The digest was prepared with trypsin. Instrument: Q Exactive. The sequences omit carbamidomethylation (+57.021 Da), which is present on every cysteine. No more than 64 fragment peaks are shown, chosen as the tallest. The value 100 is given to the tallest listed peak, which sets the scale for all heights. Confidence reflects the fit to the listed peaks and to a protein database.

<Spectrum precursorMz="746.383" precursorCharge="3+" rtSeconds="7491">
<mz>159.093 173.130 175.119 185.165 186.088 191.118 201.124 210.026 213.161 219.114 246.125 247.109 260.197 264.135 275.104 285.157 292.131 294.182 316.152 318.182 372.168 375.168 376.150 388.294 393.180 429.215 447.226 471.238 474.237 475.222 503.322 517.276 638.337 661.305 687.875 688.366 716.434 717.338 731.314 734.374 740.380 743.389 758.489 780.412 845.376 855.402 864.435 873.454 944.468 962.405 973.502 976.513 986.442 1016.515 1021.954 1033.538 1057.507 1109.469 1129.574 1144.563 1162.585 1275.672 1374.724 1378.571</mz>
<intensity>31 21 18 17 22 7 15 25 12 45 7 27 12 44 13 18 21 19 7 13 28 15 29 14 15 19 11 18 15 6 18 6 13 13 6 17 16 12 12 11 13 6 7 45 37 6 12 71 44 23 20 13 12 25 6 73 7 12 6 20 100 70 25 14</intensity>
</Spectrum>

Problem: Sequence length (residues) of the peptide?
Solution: Peptide length = 19 residues.

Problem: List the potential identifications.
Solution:
1. QYTVWGQVIEGMENVDKIK (0.99)

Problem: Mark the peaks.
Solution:
* 159.093 = immonium W
* 173.130 = int(TV-CO)
* 185.165 = int(VI-CO)
* 186.088 = int(GQ)
* 201.124 = int(TV)
* 213.161 = int(VI)
* 260.197 = y2
* 264.135 = a2
* 275.104 = b2-NH3
* 285.157 = int(GQV)
* 292.131 = b2
* 372.168 = int(WGQ)
* 375.168 = b3-H2O
* 376.150 = b3-NH3
* 388.294 = y3
* 393.180 = b3
* 471.238 = int(VWGQ)
* 474.237 = b4-H2O
* 475.222 = b4-NH3
* 503.322 = y4
* 517.276 = y9 2+
* 638.337 = y11 2+
* 661.305 = b5-NH3
* 687.875 = y12 2+
* 716.434 = y6
* 717.338 = b6-H2O
* 740.380 = prec-H2O 3+
* 743.389 = y13-NH3 2+
* 780.412 = y14 2+
* 873.454 = y15 2+
* 944.468 = b8-H2O
* 973.502 = y17 2+
* 976.513 = y8
* 1016.515 = y9-NH3
* 1033.538 = y9
* 1144.563 = y10-H2O
* 1162.585 = y10
* 1275.672 = y11
* 1374.724 = y12

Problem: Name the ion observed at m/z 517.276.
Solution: m/z 517.276 is due to y9 2+, that is, the last 9 residues (GMENVDKIK), charge 2+.